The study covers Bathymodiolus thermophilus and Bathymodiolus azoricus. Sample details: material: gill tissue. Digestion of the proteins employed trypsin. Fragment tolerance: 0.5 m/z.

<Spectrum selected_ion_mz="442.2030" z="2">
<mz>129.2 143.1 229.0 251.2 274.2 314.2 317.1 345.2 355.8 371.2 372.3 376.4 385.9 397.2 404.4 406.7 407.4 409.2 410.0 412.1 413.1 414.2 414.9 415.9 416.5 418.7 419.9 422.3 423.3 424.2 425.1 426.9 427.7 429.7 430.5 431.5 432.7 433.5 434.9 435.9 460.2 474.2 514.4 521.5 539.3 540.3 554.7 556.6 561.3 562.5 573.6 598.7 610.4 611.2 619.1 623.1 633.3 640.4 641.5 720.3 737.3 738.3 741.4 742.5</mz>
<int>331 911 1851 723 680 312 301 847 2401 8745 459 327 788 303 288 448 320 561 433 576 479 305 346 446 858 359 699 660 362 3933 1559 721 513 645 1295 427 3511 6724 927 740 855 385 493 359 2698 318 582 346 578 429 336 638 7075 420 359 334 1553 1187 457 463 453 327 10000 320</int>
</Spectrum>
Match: AAMADYNK [99%]
PTMs: none; Formula: C37H58N10O13S; Theoretical neutral mass: 882.3906 Da; Precursor error: +1.0 ppm; Bond coverage: 5 of 7; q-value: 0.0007; Order not fixed by the main ion series: Y6-N7
Peaks accounted for:
129.2  y1-H2O
143.1  b2
274.2  b3
345.2  b4
371.2  y6²⁺
424.2  y3
425.1  y3 M+1
433.5  parent-H2O²⁺
460.2  b5
539.3  y4
540.3  y4 M+1
610.4  y5
611.2  y5 M+1
720.3  b7-NH3
737.3  b7
741.4  y6
742.5  y6 M+1